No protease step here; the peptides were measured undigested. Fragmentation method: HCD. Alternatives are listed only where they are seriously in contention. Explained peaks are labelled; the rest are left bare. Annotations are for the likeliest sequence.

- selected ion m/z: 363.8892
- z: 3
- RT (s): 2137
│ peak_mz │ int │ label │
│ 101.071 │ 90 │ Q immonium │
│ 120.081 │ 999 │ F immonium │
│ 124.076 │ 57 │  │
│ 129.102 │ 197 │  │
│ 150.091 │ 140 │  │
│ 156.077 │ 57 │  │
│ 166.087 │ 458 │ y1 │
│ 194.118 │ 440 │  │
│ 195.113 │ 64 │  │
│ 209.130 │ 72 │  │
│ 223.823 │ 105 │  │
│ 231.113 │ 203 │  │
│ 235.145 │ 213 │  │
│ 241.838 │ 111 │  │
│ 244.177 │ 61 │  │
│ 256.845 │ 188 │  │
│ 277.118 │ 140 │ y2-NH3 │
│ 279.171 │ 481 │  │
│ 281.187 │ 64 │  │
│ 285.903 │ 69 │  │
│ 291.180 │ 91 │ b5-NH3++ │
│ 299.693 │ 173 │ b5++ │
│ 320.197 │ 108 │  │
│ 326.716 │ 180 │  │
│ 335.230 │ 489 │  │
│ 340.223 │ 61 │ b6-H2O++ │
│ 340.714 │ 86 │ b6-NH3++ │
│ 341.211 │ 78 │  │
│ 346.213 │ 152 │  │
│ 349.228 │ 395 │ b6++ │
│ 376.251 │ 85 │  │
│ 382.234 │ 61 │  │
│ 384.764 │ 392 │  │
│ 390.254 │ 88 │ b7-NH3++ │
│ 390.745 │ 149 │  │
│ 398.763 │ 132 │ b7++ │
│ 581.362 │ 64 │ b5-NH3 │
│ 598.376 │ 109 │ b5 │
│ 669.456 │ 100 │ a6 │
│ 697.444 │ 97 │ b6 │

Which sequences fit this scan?
GRKKQVVQF
Chance of being right: 99%

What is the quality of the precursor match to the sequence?
Compared with the calculated m/z (363.8891), the error amounts to +0.3 ppm.

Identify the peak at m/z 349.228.
It is b6++ at m/z 349.228: the first 6 residues (GRKKQV), charge 2+.